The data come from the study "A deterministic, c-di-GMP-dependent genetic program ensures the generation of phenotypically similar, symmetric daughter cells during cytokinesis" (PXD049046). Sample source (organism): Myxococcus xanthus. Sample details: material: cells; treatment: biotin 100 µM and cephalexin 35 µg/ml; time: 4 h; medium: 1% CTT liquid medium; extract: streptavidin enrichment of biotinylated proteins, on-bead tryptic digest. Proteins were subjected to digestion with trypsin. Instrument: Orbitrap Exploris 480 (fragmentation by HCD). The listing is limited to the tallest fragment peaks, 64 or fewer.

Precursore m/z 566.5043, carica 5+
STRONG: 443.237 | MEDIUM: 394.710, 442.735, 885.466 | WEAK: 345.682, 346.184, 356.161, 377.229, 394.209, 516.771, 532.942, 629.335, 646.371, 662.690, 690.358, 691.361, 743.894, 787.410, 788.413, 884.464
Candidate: GVEKDLTTVAEAKPHVVAHNVETVER
ID confidence: 0.60
Observed mass: 2827.485 Da
Identified fragments: y17+++ (629.335), y13++ (743.894), b25+++ (885.466)